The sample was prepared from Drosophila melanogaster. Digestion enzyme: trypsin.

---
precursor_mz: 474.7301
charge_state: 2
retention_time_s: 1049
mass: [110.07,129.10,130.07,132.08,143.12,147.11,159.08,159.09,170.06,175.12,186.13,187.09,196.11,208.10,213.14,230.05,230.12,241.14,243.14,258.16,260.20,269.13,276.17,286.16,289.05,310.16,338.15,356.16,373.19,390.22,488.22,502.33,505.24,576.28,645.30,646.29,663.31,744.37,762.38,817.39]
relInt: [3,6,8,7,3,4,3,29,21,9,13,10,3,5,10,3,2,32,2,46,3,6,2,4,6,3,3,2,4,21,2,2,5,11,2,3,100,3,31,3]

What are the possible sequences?
WVSADNTR
Match confidence: very high, 99%

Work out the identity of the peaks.
y(6) (663.31), a(2) (258.16), y(7) (762.38), Imm-W (159.09), y(3) (390.22), y(5) (576.28), y(1) (175.12), y(4) (505.24), b(3) (373.19), b(2) (286.16), y(6)-NH3 (646.29), y(7)-H2O (744.37), internal SA (159.08), y(2) (276.17), y(6)-H2O (645.30), y(4)-NH3 (488.22)